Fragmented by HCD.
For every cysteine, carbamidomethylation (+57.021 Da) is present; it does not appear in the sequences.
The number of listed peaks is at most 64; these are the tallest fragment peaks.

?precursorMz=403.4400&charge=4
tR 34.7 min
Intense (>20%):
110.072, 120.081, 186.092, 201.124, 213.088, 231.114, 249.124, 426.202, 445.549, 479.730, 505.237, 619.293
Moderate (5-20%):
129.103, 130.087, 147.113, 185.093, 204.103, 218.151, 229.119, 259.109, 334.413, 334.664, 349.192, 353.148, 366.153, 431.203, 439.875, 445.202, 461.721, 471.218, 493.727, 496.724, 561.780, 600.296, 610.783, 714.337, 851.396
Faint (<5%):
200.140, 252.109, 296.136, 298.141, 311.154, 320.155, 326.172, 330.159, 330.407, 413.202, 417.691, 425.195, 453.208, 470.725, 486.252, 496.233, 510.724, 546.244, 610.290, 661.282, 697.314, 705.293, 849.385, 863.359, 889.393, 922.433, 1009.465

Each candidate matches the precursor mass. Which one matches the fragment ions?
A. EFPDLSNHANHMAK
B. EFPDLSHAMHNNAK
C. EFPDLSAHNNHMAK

C
Tally of matched b and y ions: 14 for A, 12 for B and 16 for C.

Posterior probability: 99%
What each peak is:
| m/z | ion |
|---|---|
| 110.072 | imm. H |
| 120.081 | imm. F |
| 129.103 | y1-H2O |
| 130.087 | y1-NH3 |
| 147.113 | y1 |
| 185.093 | int(PD-CO) |
| 200.140 | y2-H2O |
| 201.124 | y2-NH3 |
| 213.088 | int(PD) |
| 218.151 | y2 |
| 229.119 | int(DL) |
| 249.124 | a2 |
| 252.109 | int(HN) |
| 259.109 | b2-H2O |
| 296.136 | int(SAH) |
| 326.172 | int(PDL) |
| 334.413 | y12 4+ |
| 334.664 | y12 4+ isotope |
| 349.192 | y3 |
| 366.153 | int(HNN) |
| 413.202 | y11 3+ |
| 417.691 | y7-NH3 2+ |
| 426.202 | y7 2+ |
| 445.549 | y12 3+ |
| 453.208 | y8-NH3 2+ |
| 461.721 | y8 2+ |
| 486.252 | y4 |
| 496.233 | y9-H2O 2+ |
| 496.724 | y9-NH3 2+ |
| 505.237 | y9 2+ |
| 561.780 | y10 2+ |
| 600.296 | y5 |
| 610.290 | y11-H2O 2+ |
| 610.783 | y11-NH3 2+ |
| 619.293 | y11 2+ |
| 714.337 | y6 |
| 851.396 | y7 |
| 922.433 | y8 |
| 1009.465 | y9 |